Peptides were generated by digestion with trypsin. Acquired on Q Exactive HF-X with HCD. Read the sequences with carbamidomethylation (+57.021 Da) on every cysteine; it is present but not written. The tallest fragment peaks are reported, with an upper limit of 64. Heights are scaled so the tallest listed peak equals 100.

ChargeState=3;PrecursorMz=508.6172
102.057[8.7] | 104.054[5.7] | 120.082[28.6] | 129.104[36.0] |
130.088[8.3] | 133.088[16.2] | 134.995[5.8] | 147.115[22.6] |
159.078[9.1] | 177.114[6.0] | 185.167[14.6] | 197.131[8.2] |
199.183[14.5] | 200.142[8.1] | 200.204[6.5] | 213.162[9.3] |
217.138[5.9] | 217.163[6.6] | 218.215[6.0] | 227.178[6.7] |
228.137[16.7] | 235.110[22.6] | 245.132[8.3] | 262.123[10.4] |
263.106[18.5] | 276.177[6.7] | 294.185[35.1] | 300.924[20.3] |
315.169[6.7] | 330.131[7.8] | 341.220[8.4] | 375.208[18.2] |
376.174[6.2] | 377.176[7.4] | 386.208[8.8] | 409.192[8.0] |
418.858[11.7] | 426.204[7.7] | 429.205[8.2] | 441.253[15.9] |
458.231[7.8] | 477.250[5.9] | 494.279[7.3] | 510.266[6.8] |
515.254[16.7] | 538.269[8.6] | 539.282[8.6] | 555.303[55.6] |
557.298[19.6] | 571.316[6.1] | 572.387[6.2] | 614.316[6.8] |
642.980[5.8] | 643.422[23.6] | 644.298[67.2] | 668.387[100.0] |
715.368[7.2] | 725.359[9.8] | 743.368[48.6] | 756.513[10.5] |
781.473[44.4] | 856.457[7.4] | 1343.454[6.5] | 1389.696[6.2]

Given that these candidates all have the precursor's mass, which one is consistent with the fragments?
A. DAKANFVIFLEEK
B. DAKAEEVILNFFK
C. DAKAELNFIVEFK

Choice B (DAKAEEVILNFFK).

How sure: confident, 99%
What each peak is: 102.057 is E immonium, 120.082 is F immonium, 129.104 is y1-18, 130.088 is y1-17, 147.115 is y1, 159.078 is a2, 185.167 is VI-28 internal, 199.183 is IL-28 internal, 200.142 is AK internal, 213.162 is VI internal, 227.178 is IL internal, 228.137 is LN internal, 262.123 is NF internal, 276.177 is y2-18, 294.185 is y2, 315.169 is b3, 375.208 is LNF internal, 386.208 is b4, 409.192 is NFF internal, 429.205 is AEEV internal, 441.253 is y3, 458.231 is KAEE internal, 515.254 is b5, 538.269 is y4-17, 555.303 is y4, 644.298 is b6, 668.387 is y5, 715.368 is a7, 725.359 is b7-18, 743.368 is b7, 781.473 is y6, 856.457 is b8